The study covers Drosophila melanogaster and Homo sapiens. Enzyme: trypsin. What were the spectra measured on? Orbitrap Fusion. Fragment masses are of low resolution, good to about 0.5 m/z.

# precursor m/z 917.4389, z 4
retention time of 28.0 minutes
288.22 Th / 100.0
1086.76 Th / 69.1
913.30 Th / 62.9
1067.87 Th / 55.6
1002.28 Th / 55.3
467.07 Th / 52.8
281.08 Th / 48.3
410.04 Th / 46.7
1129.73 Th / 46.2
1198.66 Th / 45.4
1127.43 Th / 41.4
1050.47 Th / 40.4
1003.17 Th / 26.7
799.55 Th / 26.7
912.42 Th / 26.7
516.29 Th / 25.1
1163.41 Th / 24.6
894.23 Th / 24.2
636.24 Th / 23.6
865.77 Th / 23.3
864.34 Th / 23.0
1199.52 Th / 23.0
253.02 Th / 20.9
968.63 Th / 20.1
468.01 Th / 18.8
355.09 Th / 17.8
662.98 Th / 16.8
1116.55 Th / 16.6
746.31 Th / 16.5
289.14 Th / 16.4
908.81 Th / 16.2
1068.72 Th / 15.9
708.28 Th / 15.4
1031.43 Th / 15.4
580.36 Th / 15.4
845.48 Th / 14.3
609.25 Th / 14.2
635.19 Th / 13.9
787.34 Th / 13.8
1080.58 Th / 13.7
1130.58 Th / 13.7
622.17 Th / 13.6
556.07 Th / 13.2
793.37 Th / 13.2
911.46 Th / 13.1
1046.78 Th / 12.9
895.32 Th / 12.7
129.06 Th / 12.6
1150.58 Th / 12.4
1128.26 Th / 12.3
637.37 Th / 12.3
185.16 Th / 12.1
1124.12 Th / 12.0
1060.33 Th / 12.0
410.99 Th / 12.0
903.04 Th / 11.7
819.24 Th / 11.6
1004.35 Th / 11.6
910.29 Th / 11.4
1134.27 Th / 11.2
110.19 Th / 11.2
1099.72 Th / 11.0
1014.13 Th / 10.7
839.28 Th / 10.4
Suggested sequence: C[+39.9949]HEGPVTGLSLHPTGDYLLSTSSDKHWAFSDIR, 0.75; else something unlisted, 0.25
Observed mass: 3665.726 Da
Peak labels:
110.19,imm. H
253.02,a2
281.08,b2
288.22,y2
410.04,b3
410.99,b3 iso1
467.07,b4
468.01,b4 iso1
516.29,y8++
580.36,y9++
635.19,a6
636.24,b12++
708.28,y6
746.31,b7-H2O
799.55,y21+++
894.23,y7 or b17-H2O++
903.04,b17++
968.63,y26+++
1002.28,y27+++
1031.43,y8
1050.47,b20-H2O++
1067.87,y29+++
1086.76,y30+++
1099.72,y19++
1116.55,b11-H2O
1127.43,b31+++
1129.73,y31+++
1134.27,b11
1198.66,y21++